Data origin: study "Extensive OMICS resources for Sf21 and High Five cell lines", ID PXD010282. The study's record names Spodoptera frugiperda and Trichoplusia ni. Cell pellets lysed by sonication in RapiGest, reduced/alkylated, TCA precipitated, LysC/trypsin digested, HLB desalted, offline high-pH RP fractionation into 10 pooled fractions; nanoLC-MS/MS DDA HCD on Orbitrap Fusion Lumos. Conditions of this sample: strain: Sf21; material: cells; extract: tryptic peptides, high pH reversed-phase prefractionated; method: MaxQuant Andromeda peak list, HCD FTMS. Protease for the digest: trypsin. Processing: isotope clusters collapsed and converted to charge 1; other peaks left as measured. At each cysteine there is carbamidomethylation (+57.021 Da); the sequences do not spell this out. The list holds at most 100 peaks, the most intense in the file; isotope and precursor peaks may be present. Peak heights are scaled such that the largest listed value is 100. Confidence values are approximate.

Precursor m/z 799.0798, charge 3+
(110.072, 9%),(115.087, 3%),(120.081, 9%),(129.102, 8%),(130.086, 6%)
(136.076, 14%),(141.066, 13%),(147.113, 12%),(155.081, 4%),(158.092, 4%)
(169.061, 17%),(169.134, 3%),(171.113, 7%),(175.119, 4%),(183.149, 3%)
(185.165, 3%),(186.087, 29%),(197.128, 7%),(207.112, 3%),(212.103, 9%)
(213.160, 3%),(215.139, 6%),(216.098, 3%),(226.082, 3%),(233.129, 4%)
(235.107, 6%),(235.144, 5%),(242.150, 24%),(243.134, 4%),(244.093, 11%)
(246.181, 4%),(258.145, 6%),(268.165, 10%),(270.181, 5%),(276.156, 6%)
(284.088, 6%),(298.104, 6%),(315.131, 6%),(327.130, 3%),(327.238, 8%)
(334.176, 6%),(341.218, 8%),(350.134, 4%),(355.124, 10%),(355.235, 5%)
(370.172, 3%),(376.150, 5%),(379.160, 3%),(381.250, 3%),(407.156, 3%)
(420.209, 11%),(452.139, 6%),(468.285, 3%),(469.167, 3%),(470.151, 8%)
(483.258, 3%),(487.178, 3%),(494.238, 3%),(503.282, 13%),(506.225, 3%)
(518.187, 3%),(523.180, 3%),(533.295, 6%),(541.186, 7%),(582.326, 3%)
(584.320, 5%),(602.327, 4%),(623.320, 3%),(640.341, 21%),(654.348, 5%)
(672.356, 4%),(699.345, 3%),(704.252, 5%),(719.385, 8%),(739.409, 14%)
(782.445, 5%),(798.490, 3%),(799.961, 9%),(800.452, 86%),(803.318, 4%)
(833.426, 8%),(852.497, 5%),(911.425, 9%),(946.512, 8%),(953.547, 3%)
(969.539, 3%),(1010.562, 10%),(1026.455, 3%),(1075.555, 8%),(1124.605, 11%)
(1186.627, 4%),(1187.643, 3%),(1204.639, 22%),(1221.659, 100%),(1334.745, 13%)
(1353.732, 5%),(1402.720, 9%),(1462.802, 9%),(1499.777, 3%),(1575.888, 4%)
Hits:
#1 ANEGDAYVLGALPNGTIVHNIEK - 0.99
Chemical formula: C105H167N29O35 | Monoisotopic mass: 2394.2179 Da | Error: -0.2 ppm | Matched intensity: 63% | Bond coverage: 16 of 22 | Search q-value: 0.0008 | Residues the ladder does not order: A1-N2, G4-D5, A6-V8, G10-A11, N20-I21
Fragment ions: 110.072 imm(H), 129.102 y1-H2O, 130.086 y1-NH3, 136.076 imm(Y), 147.113 y1, 158.092 a2, 169.061 b2-NH3, 171.113 internal LG, 185.165 internal VL-CO, 186.087 b2, 197.128 internal TI-H2O, 207.112 internal AY-CO, 212.103 internal PN, 213.160 internal VL, 215.139 internal TI, 216.098 internal NE-CO, 226.082 internal NE-H2O, 235.107 internal AY, 242.150 internal LGA, 243.134 internal IE, 244.093 internal NE, 258.145 y2-H2O, 270.181 internal VLG, 276.156 y2, 298.104 b3-NH3, 315.131 b3, 334.176 internal AYV, 341.218 internal VLGA, 350.134 internal DAY, 355.124 b4-NH3, 355.235 internal LGAL, 370.172 internal PNGT, 407.156 internal GDAY, 469.167 b5-H2O, 470.151 b5-NH3, 483.258 internal PNGTI, 487.178 b5, 494.238 internal HNIE, 503.282 y4, 541.186 b6-NH3, 582.326 internal PNGTIV, 602.327 y11-H2O++, 623.320 y5-NH3, 640.341 y5, 704.252 b7-NH3, 739.409 y6, 803.318 b8-NH3, 852.497 y7, 946.512 y18-NH3++, 953.547 y8, 1010.562 y9, 1124.605 y10, 1204.639 y11-NH3, 1221.659 y11, 1334.745 y12, 1462.802 y14, 1575.888 y15